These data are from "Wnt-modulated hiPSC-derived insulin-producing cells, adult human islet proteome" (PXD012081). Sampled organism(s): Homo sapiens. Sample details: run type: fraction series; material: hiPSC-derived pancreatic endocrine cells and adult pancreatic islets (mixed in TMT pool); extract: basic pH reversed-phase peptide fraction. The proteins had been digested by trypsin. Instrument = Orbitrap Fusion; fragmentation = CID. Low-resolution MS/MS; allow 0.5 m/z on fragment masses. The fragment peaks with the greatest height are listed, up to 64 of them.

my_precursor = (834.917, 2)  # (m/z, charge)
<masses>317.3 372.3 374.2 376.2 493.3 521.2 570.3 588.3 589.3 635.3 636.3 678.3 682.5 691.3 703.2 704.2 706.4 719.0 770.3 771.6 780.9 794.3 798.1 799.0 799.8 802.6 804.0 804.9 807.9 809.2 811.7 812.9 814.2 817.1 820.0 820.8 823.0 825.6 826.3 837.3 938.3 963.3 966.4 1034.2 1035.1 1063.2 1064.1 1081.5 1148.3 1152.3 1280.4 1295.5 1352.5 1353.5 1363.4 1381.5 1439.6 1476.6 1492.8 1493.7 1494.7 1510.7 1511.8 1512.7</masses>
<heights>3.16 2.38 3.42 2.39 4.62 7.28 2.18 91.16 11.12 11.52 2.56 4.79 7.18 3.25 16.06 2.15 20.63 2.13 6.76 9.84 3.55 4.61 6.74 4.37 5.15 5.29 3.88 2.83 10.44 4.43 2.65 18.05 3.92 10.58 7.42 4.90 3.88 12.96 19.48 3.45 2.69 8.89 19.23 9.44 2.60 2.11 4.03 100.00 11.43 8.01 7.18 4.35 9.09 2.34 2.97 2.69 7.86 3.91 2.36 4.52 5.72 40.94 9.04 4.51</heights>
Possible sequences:
1. (tmt)-SGFNAMEDAQTLR [99%]
Modified residues: a TMT 6/10/11-plex tag on the N-terminus
Molecular formula: C67[13C]4H114N19[15N]O24S
Calculated monoisotopic mass: 1667.8140 Da
Measured neutral mass: 1667.819 Da
Fragment annotation: 317.3 -> b1; 374.2 -> b2; 493.3 -> a3; 521.2 -> b3; 570.3 -> y5-H2O; 588.3 -> y5; 589.3 -> y5 M+1; 635.3 -> b4; 636.3 -> b4 M+1; 678.3 -> a5; 703.2 -> y6; 704.2 -> y6 M+1; 706.4 -> b5; 825.6 -> p-H2O(2+); 837.3 -> b6; 938.3 -> a7; 963.3 -> y8; 966.4 -> b7; 1034.2 -> y9; 1035.1 -> y9 M+1; 1063.2 -> b8-H2O; 1081.5 -> b8; 1148.3 -> y10; 1152.3 -> b9; 1280.4 -> b10; 1295.5 -> y11; 1352.5 -> y12; 1363.4 -> b11-H2O; 1381.5 -> b11; 1476.6 -> b12-H2O; 1494.7 -> b12